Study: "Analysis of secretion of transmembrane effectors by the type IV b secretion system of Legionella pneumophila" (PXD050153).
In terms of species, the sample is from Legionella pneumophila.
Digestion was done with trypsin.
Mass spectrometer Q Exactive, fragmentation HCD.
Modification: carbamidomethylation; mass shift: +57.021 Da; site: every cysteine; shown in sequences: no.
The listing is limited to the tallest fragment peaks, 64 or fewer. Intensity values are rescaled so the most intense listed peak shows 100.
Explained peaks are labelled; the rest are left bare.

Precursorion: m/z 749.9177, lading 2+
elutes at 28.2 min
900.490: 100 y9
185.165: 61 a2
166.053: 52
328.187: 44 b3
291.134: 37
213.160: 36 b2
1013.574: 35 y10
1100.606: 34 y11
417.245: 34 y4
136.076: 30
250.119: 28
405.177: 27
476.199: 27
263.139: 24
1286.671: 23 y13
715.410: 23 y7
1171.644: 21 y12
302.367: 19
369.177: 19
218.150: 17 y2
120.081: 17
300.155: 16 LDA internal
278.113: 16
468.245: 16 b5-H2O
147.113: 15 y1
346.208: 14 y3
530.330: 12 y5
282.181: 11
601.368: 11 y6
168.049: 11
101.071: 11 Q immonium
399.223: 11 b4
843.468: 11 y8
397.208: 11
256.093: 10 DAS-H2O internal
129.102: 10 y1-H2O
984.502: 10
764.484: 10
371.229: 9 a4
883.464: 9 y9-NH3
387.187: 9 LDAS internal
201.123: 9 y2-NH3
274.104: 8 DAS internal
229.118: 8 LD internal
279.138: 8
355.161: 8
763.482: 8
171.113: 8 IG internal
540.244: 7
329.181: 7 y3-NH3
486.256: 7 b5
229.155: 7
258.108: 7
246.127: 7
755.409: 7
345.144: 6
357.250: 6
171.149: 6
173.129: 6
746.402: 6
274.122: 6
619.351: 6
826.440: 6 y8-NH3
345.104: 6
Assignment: VLDASIGQNALAQAK (almost certain)
Modified residues: none
Chemical formula: C64H111N19O22
Calculated monoisotopic mass: 1497.8151 Da
Precursor mass error: +3.8 ppm
Cleavage: one end was not made by the enzyme